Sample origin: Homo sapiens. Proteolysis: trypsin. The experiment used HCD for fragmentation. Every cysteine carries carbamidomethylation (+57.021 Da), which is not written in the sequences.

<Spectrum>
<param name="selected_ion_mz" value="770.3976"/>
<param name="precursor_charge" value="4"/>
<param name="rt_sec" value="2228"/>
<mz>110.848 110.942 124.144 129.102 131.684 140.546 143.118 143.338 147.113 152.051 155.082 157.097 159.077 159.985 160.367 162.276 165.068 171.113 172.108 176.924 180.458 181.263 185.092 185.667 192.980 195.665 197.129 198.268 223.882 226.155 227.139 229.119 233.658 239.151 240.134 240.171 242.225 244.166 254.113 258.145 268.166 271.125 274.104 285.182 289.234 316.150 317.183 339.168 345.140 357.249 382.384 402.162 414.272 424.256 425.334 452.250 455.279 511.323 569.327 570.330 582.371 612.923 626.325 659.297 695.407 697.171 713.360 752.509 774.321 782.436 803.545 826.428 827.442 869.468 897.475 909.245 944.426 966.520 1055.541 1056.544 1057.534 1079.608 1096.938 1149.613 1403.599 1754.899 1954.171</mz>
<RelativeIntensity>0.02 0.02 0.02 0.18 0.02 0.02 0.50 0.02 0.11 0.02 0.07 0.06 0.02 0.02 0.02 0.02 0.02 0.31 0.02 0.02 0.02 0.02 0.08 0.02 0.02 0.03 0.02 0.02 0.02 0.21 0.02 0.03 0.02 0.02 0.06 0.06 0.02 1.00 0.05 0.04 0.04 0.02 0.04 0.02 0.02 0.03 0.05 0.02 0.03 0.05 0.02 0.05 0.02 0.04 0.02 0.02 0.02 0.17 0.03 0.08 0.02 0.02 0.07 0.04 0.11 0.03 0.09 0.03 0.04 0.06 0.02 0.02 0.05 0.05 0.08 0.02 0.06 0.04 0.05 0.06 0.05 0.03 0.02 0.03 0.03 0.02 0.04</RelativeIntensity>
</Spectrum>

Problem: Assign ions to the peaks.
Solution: y(1) +K at 147.113, y(2) +P at 244.166, y(3) +L at 357.249, y(4) +G at 414.272, y(5) +P at 511.323, y(7) +PS at 695.407, y(8) +S at 782.436, y(9) +S at 869.468, y(10) +P at 966.520, y(11) +L at 1079.608, b(2) +VA at 171.113, b(3) +S at 258.145, b(9) at 944.426, b(13) at 1403.599, y(1)-H2O at 129.102, y(2)-H2O at 226.155, y(2)-NH3 at 227.139, y(12)-NH3 at 1149.613, b(3)-H2O at 240.134, a(2) at 143.118, internal PG at 155.082, internal PS-CO at 157.097, internal AS at 159.077, internal PS at 185.092, internal PGL at 268.166, internal SGE at 274.104, internal PSPG at 339.168, internal QSE at 345.140, internal SGEQ at 402.162, internal PSPGL at 452.250

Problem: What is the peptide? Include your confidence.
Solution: VASGEQKEDQSEDKKRPSLPSSPSPGLPK
Estimated confidence: 0.99

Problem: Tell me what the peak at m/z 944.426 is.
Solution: The identity of the m/z 944.426 peak is b(9): the first 9 residues (VASGEQKED), charge 1+.

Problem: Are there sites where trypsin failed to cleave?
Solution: Cleavage did not occur after K7, K14 and K15; the total is 3.

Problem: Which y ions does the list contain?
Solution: y1, y2, y3, y4, y5, y7, y8, y9, y10 and y11.

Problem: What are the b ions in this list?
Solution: b2, b3, b9 and b13.